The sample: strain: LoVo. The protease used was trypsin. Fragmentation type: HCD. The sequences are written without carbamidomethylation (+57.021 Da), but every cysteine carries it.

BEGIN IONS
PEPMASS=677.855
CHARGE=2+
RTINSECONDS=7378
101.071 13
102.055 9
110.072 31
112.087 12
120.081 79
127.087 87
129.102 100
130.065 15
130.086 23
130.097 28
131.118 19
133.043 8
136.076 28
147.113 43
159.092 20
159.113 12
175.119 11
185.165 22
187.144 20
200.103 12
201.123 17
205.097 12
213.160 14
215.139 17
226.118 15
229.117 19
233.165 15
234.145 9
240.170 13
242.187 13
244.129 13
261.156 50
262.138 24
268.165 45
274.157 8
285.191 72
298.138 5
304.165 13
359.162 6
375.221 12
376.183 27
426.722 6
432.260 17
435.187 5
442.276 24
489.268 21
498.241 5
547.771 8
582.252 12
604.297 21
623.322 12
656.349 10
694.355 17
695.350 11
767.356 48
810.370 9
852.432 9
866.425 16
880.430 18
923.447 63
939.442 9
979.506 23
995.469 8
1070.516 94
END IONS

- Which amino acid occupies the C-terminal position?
  Lysine [K].

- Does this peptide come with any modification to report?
  Yes. On the peptide: carbamylation on the N-terminus.

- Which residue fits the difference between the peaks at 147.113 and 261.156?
  Here the gap is 114.043, a match for asparagine (N) with its residue mass of 114.043.

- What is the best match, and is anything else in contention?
    (+43.01)-LKFGVYDIDNK, probability 0.99

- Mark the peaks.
  129.102 -> a1+, 1070.516 -> y9+, 120.081 -> F immonium, 285.191 -> b2+, 923.447 -> y8+, 261.156 -> y2+, 767.356 -> y6+, 268.165 -> b2-NH3+, 147.113 -> y1+, 136.076 -> Y immonium, 376.183 -> y3+, 130.086 -> y1-NH3+, 489.268 -> y4+, 604.297 -> y5+, 229.117 -> internal DI, 201.123 -> internal DI-CO, 432.260 -> b3+, 304.165 -> internal FGV, 244.129 -> y2-NH3+, 205.097 -> internal FG, 547.771 -> b9++, 435.187 -> internal GVYD

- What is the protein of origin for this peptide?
  Copine-3 (CPNE3, O75131), residues 75 to 85.

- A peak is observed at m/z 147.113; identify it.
  Peak at m/z 147.113, assigned y1+: the last residue (K), charge 1+.